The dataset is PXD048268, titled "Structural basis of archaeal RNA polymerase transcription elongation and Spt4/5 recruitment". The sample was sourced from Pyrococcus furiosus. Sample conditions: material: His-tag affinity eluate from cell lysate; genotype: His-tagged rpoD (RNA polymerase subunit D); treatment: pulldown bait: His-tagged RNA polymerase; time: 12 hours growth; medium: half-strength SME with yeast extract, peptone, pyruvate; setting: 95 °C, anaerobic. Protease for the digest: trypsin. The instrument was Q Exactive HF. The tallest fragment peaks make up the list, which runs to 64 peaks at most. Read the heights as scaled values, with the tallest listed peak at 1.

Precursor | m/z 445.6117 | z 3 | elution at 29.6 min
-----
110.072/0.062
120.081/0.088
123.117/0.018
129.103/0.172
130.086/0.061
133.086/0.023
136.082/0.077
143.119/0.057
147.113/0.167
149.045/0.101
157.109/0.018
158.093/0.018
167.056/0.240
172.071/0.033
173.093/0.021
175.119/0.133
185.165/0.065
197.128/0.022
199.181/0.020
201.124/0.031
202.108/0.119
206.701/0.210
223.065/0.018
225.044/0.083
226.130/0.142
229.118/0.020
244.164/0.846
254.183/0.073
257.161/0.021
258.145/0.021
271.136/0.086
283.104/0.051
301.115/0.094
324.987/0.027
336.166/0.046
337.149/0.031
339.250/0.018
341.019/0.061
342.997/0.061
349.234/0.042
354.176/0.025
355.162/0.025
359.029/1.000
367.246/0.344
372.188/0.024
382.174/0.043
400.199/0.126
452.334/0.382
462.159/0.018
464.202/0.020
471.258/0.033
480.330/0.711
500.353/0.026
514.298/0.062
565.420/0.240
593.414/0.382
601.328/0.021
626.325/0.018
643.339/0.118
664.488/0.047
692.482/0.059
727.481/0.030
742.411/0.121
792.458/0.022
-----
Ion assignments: 244.164: y2, 480.330: b4, 452.334: a4, 593.414: b5, 367.246: b3, 565.420: a5, 129.103: y1-18, 147.113: y1, 175.119: b3-18^2+, 742.411: y7, 643.339: y6, 301.115: internal ENG, 514.298: y5, 130.086: y1-17, 692.482: b6, 283.104: internal ENG-18, 664.488: a6, 349.234: b3-18, 172.071: internal NG, 201.124: internal VE-28, 197.128: internal VP, 229.118: internal VE, 339.250: a3
Interpretation: RPLIIVENGVPK (99%)
Modified residues: none
Calculated monoisotopic mass: 1333.8082 Da
Error: +3.8 ppm
Explained intensity: 56%
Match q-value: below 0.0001
From protein: DNA-directed RNA polymerase subunit beta (PF1564, Q8U0M3)
Measured neutral mass: 1333.813 Da
Residues the ladder does not order: R1-L3, N8-V10